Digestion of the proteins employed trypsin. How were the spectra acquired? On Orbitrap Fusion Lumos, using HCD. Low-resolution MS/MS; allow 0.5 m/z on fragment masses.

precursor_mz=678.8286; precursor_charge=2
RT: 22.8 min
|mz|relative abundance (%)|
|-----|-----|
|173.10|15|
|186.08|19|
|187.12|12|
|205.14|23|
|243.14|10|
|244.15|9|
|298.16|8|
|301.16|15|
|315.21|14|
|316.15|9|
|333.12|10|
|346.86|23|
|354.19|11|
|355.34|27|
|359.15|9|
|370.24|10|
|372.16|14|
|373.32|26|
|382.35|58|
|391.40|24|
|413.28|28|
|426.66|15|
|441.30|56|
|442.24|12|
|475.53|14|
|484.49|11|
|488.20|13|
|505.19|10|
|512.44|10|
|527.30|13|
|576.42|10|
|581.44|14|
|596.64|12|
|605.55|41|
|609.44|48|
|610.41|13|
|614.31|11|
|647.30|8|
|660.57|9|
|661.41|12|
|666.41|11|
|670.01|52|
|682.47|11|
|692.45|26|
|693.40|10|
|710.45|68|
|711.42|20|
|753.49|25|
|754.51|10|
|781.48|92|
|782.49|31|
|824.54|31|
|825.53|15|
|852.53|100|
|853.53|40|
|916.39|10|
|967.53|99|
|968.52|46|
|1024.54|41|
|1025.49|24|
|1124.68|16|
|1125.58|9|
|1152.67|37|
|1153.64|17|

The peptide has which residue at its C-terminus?
Glutamate (E).

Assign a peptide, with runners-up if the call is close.
RVNAPATAADGQGE (confident)

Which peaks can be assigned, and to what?
y2 at 205.14; y3-H2O at 315.21; y3 at 333.12; b3 at 370.24; y4-H2O at 372.16; b8²⁺ at 391.40; a4 at 413.28; b4 at 441.30; b4 isotope at 442.24; b10²⁺ at 484.49; y5-NH3 at 488.20; y5 at 505.19; y6 at 576.42; a6 at 581.44; b13²⁺ at 605.55; b6 at 609.44; b6 isotope at 610.41; y7 at 647.30; precursor-H2O²⁺ at 670.01; a7 at 682.47; b7-H2O at 692.45; b7 at 710.45; b7 isotope at 711.42; a8 at 753.49; b8 at 781.48; b8 isotope at 782.49; b9 at 852.53; b9 isotope at 853.53; y10 at 916.39; b10 at 967.53; b10 isotope at 968.52; b11 at 1024.54; b11 isotope at 1025.49; b12 at 1152.67; b12 isotope at 1153.64

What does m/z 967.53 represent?
The peak at m/z 967.53 comes from b10, that is, the first 10 residues (RVNAPATAAD), charge 1+.